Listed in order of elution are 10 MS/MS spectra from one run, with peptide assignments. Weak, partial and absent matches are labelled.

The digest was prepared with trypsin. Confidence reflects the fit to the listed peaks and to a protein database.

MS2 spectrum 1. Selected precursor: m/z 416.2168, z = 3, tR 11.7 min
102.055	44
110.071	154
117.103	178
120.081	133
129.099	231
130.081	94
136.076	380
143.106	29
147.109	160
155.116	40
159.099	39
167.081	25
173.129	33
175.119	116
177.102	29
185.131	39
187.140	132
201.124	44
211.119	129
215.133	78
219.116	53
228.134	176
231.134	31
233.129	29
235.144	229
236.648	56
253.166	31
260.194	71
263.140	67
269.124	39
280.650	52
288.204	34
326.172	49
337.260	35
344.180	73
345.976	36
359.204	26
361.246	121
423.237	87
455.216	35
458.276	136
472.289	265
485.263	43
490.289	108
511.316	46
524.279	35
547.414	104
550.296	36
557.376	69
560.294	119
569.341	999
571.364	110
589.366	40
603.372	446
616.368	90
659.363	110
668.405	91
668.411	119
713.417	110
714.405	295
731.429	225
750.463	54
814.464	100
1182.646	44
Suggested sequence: M[+15.9949]VNNIVHTFR 75%; alternatively anything else 25%
Precursor neutral mass: 1245.629 Da
Peak annotations: imm H 110.071, imm F 120.081, y1+ 175.119, a2+ 219.116, y4++ 280.650, y3+ 423.237, b5-CH4SO+ 524.279, y4+ 560.294, y5+ 659.363

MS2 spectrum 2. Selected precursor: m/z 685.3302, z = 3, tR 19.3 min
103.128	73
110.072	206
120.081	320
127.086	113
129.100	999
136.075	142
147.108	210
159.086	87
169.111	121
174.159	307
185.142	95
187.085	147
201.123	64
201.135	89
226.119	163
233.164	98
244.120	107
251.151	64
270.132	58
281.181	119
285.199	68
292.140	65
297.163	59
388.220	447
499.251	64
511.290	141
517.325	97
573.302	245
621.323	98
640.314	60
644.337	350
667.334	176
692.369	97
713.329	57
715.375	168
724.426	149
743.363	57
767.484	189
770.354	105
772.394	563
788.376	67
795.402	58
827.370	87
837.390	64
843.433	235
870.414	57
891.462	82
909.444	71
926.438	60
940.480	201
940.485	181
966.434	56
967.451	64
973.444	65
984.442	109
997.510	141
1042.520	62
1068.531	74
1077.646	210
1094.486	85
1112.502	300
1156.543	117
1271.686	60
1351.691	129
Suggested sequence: LHYGHPDFINATYM[+15.9949]TTR as its M+1 isotope 25%; alternatively anything else 75%
Precursor neutral mass: 2052.969 Da (M+1 peak)
Peak annotations: imm H 110.072, imm F 120.081, imm Y 136.075, b2+ 251.151, y6-H2O+ 770.354, y6+ 788.376, y7-CH4SO+ 795.402, y8-CH4SO+ 909.444, b8+ 967.451, y8+ 973.444, y9-H2O+ 1068.531

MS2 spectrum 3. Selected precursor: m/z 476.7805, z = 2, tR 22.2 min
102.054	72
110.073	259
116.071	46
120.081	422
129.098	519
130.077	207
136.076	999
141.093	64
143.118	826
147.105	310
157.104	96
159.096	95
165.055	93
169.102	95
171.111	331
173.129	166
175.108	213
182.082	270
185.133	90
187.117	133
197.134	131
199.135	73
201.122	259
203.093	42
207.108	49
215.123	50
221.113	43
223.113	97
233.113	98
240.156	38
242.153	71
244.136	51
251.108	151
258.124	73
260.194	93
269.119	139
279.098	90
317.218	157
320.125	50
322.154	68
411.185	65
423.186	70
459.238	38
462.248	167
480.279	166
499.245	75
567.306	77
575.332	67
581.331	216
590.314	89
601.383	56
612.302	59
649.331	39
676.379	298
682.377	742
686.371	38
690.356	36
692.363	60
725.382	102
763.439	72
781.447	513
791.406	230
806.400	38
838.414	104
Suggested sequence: GLVTTYGLK as its M+1 isotope 99%
Precursor neutral mass: 951.546 Da (M+1 peak)
Order not shown by the fragments: G1-L2, L8-K9
Peak annotations: imm Y 136.076, a2+ 143.118, b2+ 171.111, y2+ 260.194, y3+ 317.218, int TTYG 423.186, y4+ 480.279, y5+ 581.331, y6+ 682.377, b7+ 692.363, y7-H2O+ 763.439, y7+ 781.447

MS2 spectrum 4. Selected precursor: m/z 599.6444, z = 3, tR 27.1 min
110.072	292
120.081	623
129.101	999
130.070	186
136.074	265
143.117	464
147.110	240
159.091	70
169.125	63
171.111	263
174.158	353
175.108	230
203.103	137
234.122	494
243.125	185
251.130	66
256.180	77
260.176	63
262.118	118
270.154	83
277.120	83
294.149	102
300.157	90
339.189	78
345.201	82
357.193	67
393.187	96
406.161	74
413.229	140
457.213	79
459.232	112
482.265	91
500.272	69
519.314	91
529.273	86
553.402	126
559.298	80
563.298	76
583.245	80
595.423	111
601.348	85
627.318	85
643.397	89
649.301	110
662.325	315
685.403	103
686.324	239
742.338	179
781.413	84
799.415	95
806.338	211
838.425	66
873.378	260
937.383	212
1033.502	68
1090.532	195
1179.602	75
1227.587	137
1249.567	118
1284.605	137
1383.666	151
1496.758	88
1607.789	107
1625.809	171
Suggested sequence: GIELVGHGSFLSADHTR as its M+1 isotope 99%
Precursor neutral mass: 1795.911 Da (M+1 peak)
Order not shown by the fragments: G1-I2, L4-V5, S9-F10, S12-D14, H15-R17
Peak annotations: imm H 110.072, imm F 120.081, a2+ 143.117, b2+ 171.111, b3+ 300.157, y3+ 413.229, y6+ 686.324, y7+ 799.415, y9+ 1033.502, y10+ 1090.532, b12-H2O+ 1179.602, y11+ 1227.587, y12+ 1284.605, b14+ 1383.666, y14+ 1496.758, y15-H2O+ 1607.789, y15+ 1625.809

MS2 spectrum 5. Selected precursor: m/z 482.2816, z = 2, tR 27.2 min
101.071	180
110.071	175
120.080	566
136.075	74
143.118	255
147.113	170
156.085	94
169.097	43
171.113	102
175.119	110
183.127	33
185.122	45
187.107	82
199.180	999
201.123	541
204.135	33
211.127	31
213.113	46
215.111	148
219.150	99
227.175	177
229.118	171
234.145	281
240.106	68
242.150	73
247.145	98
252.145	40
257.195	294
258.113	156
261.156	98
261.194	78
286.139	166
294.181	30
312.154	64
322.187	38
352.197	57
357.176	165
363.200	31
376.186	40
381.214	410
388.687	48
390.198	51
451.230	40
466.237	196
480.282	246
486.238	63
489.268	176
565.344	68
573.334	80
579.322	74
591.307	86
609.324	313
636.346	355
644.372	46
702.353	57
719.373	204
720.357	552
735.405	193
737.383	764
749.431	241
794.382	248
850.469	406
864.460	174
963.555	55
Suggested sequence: LLQEVFSK 90%
Precursor neutral mass: 962.549 Da
Order not shown by the fragments: none
Peak annotations: imm Q 101.071, imm F 120.080, y1+ 147.113, a2+ 199.180, int EV-CO 201.123, int VF-CO 219.150, b2+ 227.175, int EV 229.118, y2+ 234.145, int LQ 242.150, int VF 247.145, int QEV 357.176, y3-H2O+ 363.200, int EVF 376.186, y3+ 381.214, y4+ 480.282, y5+ 609.324, y6-H2O+ 719.373, y6-NH3+ 720.357, y6+ 737.383, y7+ 850.469, p+ 963.555

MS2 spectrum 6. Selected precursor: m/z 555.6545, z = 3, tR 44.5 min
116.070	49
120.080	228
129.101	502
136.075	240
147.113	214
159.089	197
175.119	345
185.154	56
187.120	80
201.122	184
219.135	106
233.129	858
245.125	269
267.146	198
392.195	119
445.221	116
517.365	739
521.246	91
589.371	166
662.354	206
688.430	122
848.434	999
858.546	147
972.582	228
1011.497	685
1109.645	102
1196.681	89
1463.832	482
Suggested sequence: SIGPLSHNGLVTLSLR as its M+1 isotope 99%
Precursor neutral mass: 1663.942 Da (M+1 peak)
Order not shown by the fragments: S1-I2, G3-L5, G9-L10, T12-L15
Peak annotations: y1+ 175.119, b2+ 201.122, y5+ 589.371, y6+ 688.430, y8+ 858.546, y9+ 972.582, y10+ 1109.645, y11+ 1196.681, y14+ 1463.832

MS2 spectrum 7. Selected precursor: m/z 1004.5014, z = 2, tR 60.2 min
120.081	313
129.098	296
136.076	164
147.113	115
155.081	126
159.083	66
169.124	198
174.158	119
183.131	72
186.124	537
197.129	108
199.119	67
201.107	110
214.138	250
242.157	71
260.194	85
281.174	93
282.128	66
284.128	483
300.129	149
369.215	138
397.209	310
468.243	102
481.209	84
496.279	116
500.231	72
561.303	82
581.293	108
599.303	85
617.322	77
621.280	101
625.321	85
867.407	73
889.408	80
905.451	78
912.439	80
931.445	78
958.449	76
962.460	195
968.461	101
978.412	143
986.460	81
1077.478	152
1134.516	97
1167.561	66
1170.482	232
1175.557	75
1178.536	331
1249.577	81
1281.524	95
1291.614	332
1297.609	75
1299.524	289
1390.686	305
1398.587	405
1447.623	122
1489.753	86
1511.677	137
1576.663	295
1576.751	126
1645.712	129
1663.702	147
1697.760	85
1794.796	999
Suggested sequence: ESTLSVVLTDGSQEWDLK as its M+1 isotope 99%
Precursor neutral mass: 2006.988 Da (M+1 peak)
Order not shown by the fragments: E1-S5, G11-E14, W15-D16
Peak annotations: y1+ 147.113, y2+ 260.194, b5-H2O+ 500.231, y4+ 561.303, b6-H2O+ 599.303, b6+ 617.322, y8+ 962.460, y9+ 1077.478, y10+ 1178.536, y11+ 1291.614, y12+ 1390.686, y13+ 1489.753

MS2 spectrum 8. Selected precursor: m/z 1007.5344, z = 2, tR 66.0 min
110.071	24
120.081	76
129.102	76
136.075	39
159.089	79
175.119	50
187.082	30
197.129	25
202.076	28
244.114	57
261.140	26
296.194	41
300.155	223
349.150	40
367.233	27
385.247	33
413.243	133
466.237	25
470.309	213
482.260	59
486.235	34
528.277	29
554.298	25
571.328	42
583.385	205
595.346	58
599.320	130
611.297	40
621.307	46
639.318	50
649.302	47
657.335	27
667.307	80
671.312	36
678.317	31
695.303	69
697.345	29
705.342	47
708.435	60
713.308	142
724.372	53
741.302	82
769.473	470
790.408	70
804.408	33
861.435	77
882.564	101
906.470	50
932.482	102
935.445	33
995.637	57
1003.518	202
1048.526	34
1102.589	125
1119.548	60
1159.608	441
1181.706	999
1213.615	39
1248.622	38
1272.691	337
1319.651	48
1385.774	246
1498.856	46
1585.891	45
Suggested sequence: GWGQSIIIGVAAAGQEISTR 99%
Precursor neutral mass: 2013.054 Da
Order not shown by the fragments: G1-Q4, G14-T19
Peak annotations: imm W 159.089, y1+ 175.119, b6-H2O+ 611.297, b7-H2O+ 724.372, y7+ 790.408, y8+ 861.435, y9+ 932.482, y10+ 1003.518, y11+ 1102.589, y12+ 1159.608, y13+ 1272.691, y14+ 1385.774, y15+ 1498.856, y16+ 1585.891

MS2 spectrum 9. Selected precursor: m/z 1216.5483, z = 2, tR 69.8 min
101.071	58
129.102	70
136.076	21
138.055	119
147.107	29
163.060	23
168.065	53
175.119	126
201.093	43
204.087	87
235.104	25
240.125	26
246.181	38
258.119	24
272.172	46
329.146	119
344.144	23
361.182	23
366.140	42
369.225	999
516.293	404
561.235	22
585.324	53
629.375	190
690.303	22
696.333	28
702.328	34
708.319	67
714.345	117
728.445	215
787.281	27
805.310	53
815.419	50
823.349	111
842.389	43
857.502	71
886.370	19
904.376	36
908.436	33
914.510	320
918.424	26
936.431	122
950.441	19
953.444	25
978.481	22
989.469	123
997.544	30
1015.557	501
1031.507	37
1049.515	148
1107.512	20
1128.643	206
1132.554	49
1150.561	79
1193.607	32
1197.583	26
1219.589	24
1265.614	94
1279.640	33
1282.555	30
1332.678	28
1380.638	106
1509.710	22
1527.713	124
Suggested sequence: AEQMTDEVFDYIFQHTDDVK as its M+1 isotope 99%
Precursor neutral mass: 2431.082 Da (M+1 peak)
Order not shown by the fragments: A1-Q3, M4-T5, D6-E7, Y11-I12, H15-D18, V19-K20
Peak annotations: imm Q 101.071, y1-H2O+ 129.102, imm Y 136.076, y2+ 246.181, b3+ 329.146, b5+ 561.235, y6-H2O+ 696.333, y6+ 714.345, b7-H2O+ 787.281, b7+ 805.310, y7+ 842.389, b8-H2O+ 886.370, b8+ 904.376, y8+ 989.469, y10+ 1265.614, y11+ 1380.638, y12-H2O+ 1509.710, y12+ 1527.713

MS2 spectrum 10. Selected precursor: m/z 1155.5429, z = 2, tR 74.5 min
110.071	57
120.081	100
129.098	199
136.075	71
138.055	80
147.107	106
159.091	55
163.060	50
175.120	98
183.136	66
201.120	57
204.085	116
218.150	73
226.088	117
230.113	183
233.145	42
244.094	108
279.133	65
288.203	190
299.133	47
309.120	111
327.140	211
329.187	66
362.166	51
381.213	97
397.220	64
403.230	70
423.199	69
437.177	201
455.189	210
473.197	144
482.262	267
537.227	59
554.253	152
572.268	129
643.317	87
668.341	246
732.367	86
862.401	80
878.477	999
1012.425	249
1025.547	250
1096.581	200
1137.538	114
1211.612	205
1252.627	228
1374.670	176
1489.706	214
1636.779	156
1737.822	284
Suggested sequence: ENTQVTFDYDAFPLWTYAK as its M+1 isotope 99%
Precursor neutral mass: 2309.071 Da (M+1 peak)
Order not shown by the fragments: E1-N2, T3-Q4, P13-L14, A18-K19
Peak annotations: imm F 120.081, imm Y 136.075, imm W 159.091, y2+ 218.150, int TQ 230.113, b2+ 244.094, y3+ 381.213, b4-H2O+ 455.189, b4+ 473.197, y4+ 482.262, b5-H2O+ 554.253, b5+ 572.268, y5+ 668.341, int PLWTYA 732.367, y7+ 878.477, y8+ 1025.547, y9+ 1096.581, y10+ 1211.612, y11+ 1374.670, y12+ 1489.706, y13+ 1636.779, y14+ 1737.822